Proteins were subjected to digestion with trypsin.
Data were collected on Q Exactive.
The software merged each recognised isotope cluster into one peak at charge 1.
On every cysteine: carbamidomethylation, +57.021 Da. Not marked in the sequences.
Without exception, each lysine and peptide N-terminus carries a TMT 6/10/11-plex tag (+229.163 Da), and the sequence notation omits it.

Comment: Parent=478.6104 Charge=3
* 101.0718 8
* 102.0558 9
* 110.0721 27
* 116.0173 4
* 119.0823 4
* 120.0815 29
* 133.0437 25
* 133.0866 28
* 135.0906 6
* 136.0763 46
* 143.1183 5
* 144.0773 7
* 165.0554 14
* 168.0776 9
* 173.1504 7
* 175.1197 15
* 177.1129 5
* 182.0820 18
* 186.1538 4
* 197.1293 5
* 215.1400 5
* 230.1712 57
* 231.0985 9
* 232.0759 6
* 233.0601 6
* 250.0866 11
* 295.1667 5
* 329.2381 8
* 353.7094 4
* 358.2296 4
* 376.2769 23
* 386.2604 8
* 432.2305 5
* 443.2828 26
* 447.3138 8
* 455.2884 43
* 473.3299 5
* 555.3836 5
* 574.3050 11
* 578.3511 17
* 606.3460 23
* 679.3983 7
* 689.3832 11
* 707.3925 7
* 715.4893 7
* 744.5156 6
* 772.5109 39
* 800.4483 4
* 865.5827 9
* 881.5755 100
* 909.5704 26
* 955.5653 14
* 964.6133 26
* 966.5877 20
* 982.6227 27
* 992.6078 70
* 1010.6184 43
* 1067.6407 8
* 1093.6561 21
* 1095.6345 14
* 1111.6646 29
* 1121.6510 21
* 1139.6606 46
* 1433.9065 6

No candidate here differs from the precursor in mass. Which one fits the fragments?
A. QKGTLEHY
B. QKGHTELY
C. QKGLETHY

Candidate B.

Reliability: high
Fragment ions:
- 101.0718: immonium Q
- 102.0558: immonium E
- 110.0721: immonium H
- 136.0763: immonium Y
- 182.0820: y1
- 230.1712: intact tag
- 295.1667: y2
- 358.2296: b1
- 455.2884: b4 2+
- 715.4893: b2
- 744.5156: a3
- 772.5109: b3
- 881.5755: a4
- 909.5704: b4
- 982.6227: a5
- 992.6078: b5-H2O
- 1010.6184: b5
- 1111.6646: a6
- 1121.6510: b6-H2O
- 1139.6606: b6